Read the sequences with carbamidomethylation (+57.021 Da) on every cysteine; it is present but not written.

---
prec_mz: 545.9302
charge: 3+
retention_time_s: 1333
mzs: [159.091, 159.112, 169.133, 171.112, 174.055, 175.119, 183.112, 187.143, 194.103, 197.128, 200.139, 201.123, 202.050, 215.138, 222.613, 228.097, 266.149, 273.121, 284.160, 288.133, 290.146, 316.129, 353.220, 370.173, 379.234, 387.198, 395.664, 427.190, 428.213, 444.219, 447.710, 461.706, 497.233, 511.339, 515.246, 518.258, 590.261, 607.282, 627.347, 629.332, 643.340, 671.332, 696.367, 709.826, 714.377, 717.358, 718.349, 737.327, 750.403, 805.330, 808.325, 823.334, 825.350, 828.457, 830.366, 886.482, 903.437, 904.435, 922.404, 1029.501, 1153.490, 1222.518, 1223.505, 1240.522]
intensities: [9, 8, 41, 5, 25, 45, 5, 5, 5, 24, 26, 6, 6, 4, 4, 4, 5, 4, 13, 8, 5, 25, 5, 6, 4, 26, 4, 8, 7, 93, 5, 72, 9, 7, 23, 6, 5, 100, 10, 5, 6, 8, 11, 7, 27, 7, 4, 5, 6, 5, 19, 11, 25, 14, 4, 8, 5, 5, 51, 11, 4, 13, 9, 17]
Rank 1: AKPVSSGSPW[Dioxidation]YGPDR
Match confidence: fairly confident, 90%
Formula: C72H106N20O24; Calculated monoisotopic mass: 1634.7689 Da; Precursor error: -0.1 ppm; Matched intensity: 80%; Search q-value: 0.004; Order taken from the database: A1-K2, P3-V4, S6-G7
What each peak is: [(607.28, "y5"), (444.22, "y4"), (461.71, "y7 2+"), (922.40, "y7"), (175.12, "y1"), (169.13, "PV-CO internal"), (714.38, "b8"), (200.14, "b2"), (387.20, "y3"), (825.35, "y6"), (316.13, "PW[Dioxidation] internal"), (197.13, "PV internal"), (515.25, "PVSSGS internal"), (808.33, "y6-NH3"), (1240.52, "y11"), (284.16, "PVS internal"), (1222.52, "y11-H2O"), (1029.50, "b10"), (696.37, "b8-H2O"), (627.35, "b7"), (1223.51, "y11-NH3"), (159.09, "imm(W)"), (427.19, "y4-NH3"), (288.13, "PW[Dioxidation]-CO internal"), (428.21, "PVSSG internal"), (709.83, "y13-H2O 2+"), (370.17, "y3-NH3"), (194.10, "y3 2+"), (183.11, "b2-NH3"), (590.26, "y5-NH3"), (290.15, "y2"), (266.15, "PVS-H2O internal"), (1153.49, "y10"), (222.61, "y4 2+"), (379.23, "b4-NH3"), (273.12, "y2-NH3")]

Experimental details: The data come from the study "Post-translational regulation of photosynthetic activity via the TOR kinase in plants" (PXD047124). The sample was taken from Nicotiana benthamiana. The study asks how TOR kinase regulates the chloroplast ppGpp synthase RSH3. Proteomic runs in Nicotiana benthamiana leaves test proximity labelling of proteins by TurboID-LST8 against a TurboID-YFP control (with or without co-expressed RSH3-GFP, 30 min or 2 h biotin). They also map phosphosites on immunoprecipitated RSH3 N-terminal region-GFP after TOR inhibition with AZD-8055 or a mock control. Sample details: material: leaf; treatment: biotin labelling; time: 30 min; extract: streptavidin enrichment of biotinylated proteins. Digested with trypsin. Mass spectrometer Q Exactive, fragmentation HCD.